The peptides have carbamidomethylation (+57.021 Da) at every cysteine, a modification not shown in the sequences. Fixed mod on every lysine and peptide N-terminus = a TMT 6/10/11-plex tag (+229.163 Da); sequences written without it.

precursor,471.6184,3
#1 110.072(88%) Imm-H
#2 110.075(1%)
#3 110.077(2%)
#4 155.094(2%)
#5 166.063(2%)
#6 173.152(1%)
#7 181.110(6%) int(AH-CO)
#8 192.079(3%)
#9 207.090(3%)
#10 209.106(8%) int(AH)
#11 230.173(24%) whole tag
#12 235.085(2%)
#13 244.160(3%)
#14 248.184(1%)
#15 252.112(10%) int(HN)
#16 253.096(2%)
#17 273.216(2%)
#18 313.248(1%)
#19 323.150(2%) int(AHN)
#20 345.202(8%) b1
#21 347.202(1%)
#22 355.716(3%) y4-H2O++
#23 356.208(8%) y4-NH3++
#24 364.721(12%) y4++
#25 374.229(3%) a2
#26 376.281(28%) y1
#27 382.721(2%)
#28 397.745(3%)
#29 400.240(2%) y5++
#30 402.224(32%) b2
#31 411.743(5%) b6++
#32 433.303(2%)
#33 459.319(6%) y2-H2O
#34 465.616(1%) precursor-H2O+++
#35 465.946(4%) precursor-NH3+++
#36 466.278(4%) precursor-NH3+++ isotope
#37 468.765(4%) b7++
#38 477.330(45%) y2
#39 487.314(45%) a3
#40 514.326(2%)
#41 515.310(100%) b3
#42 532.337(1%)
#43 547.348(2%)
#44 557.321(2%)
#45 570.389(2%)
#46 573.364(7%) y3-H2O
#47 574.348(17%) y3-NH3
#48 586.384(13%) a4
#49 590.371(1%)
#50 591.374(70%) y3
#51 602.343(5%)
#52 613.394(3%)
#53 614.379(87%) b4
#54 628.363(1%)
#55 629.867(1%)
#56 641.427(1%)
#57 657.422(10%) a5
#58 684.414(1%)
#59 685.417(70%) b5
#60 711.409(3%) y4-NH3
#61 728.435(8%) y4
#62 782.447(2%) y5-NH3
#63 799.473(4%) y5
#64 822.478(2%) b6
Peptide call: DGIVAHNTK - 0.99
PTMs: only the fixed ones
Elemental formula: C56[13C]8H107N15[15N]2O18
Calculated monoisotopic mass: 1411.8189 Da
Error: +10.2 ppm
Explained intensity: 93%
Bonds covered: 8 of 8
Species: Desulfitobacterium hafniense

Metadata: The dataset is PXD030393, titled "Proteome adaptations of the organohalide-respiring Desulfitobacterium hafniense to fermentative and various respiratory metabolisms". The sample material stems from Desulfitobacterium hafniense DCB-2. Conditions of this sample: strain: DCB-2; material: cells; extract: OFF-Gel peptide fraction; fraction: 09. Cleavage enzyme: trypsin. Note that the data were acquired on Orbitrap Fusion Lumos with HCD fragmentation.